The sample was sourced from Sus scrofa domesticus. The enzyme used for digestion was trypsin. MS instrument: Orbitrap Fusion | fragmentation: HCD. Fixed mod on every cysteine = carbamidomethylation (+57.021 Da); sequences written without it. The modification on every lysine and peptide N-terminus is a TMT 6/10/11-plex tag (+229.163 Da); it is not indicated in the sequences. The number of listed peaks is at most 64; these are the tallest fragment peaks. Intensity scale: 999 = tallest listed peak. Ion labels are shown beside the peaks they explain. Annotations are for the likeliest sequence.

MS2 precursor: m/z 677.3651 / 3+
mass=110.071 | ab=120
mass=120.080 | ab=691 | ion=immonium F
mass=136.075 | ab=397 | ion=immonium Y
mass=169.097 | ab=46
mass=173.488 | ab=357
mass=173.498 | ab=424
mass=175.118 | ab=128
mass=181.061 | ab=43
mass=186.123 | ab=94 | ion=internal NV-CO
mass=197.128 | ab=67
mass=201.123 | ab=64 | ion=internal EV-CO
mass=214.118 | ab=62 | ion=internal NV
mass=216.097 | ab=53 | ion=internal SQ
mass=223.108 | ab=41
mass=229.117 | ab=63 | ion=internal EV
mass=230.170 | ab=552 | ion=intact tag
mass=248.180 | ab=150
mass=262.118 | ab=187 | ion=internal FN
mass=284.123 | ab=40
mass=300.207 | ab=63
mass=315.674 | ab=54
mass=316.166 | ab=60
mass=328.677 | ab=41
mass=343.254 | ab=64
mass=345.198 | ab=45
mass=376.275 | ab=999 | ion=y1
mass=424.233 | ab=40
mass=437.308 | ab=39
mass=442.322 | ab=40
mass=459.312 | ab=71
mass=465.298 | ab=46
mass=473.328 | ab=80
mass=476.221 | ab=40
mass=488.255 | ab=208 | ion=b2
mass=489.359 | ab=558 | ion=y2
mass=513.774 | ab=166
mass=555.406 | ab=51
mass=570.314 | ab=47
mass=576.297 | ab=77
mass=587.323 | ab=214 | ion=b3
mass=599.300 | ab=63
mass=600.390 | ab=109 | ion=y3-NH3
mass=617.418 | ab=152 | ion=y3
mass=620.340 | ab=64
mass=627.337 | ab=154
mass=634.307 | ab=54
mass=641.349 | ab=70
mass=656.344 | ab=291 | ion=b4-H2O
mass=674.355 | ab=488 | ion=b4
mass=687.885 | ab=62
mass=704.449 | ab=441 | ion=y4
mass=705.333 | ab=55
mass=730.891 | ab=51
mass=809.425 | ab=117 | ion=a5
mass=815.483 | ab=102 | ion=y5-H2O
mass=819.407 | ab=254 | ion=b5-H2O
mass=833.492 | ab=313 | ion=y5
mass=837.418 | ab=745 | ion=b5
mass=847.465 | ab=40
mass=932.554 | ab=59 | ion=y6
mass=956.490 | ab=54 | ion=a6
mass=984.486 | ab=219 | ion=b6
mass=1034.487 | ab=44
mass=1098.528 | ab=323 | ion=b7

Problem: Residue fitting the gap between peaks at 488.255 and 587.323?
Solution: The residue matching the gap of 99.068 is valine (V), residue mass 99.068.

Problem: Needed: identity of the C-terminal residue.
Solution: The residue is lysine (K).

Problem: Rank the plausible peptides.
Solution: EEVSYFNVESQLK
Confidence: very high

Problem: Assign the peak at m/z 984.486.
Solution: The ion b6 gives the peak at m/z 984.486; it corresponds to the first 6 residues (EEVSYF), charge 1+.

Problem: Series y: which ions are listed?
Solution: y1, y2, y3, y4, y5 and y6.

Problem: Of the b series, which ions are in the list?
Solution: b2, b3, b4, b5, b6 and b7.

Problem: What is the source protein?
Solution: Titin (A0A8D0P1X1), residues 4280 to 4292 (not unique: other genes encoding it, 17).